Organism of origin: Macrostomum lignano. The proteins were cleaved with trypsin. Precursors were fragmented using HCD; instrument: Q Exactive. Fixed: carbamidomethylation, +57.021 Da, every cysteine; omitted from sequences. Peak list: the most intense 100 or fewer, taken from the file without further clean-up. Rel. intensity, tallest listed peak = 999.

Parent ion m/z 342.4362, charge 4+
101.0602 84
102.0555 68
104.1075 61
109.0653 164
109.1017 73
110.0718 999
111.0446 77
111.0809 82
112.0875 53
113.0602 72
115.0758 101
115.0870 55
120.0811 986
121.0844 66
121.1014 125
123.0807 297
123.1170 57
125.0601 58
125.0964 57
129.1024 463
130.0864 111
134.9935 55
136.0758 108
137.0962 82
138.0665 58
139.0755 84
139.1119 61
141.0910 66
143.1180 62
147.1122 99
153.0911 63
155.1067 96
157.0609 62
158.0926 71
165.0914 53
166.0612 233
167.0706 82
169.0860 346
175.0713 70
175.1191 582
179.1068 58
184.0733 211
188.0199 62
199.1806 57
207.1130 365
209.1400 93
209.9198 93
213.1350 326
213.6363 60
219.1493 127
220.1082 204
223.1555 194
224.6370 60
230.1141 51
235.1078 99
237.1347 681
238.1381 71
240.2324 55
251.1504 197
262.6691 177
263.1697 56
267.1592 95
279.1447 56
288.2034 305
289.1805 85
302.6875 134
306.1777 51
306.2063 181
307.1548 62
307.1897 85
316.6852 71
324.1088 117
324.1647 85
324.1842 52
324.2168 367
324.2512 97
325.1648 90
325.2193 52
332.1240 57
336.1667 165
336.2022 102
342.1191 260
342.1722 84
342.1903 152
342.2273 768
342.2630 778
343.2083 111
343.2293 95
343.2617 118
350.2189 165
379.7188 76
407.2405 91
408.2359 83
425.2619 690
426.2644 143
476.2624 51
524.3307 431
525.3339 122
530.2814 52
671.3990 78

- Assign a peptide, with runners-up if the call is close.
  VHIGSDSFVHIR (confidence 99%)

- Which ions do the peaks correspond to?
  imm. H (110.0718), imm. R-NH3 (112.0875), imm. F (120.0811), imm. F iso1 (121.0844), y1-NH3 (158.0926), y1 (175.1191), SF-CO internal (207.1130), a2 (209.1400), y3²⁺ (213.1350), y3²⁺ iso1 (213.6363), HI-CO internal (223.1555), SF internal (235.1078), b2 (237.1347), b2 iso1 (238.1381), HI internal (251.1504), y4²⁺ (262.6691), y4²⁺ iso1 (263.1697), y2 (288.2034), y5²⁺ (336.2022), b3 (350.2189), y6²⁺ (379.7188), b4 (407.2405), y3-NH3 (408.2359), y3 (425.2619), y3 iso1 (426.2644), b5-H2O (476.2624), y4 (524.3307), y4 iso1 (525.3339), y5 (671.3990)

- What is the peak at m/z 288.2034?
  m/z 288.2034 is assigned as y2, that is, the last 2 residues (IR), charge 1+.

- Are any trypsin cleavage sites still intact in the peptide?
  The peptide contains none.